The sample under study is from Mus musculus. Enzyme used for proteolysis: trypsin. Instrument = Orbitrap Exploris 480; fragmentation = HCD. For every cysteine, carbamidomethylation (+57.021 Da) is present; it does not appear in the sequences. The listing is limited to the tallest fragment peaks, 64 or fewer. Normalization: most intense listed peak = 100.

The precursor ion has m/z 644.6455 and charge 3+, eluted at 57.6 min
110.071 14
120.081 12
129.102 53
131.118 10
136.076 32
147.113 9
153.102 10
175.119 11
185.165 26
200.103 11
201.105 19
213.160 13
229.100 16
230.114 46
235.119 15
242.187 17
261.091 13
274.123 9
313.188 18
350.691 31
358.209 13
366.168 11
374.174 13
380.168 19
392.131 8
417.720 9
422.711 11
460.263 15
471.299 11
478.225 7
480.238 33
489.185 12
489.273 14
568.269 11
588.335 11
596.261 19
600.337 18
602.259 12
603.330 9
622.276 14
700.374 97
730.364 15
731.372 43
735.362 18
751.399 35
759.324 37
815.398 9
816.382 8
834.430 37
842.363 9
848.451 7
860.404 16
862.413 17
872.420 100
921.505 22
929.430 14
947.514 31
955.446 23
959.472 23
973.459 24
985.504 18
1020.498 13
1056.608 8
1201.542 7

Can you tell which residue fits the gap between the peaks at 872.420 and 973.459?
Spacing 101.039 -> threonine (T), residue mass 101.048.

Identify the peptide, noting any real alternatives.
* ICANHYITPMMELKPN, probability 0.99

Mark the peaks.
230.114 -> y2 | 358.209 -> y3 | 471.299 -> y4 | 600.337 -> y5 | 731.372 -> y6 | 862.413 -> y7 | 959.472 -> y8 | 480.238 -> y8^2 | 274.123 -> b2 | 596.261 -> b5 | 759.324 -> b6 | 380.168 -> b6^2 | 872.420 -> b7 | 973.459 -> b8 | 1201.542 -> b10 | 422.711 -> y7-18^2 | 955.446 -> b8-18 | 478.225 -> b8-18^2 | 568.269 -> a5 | 374.174 -> internal-MEL | 392.131 -> internal-MME | 489.185 -> internal-PMME | 730.364 -> internal-PMMELK | 110.071 -> H immonium | 136.076 -> Y immonium

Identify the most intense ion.
m/z 872.420, ion b7, the first 7 residues (ICANHYI), charge 1+.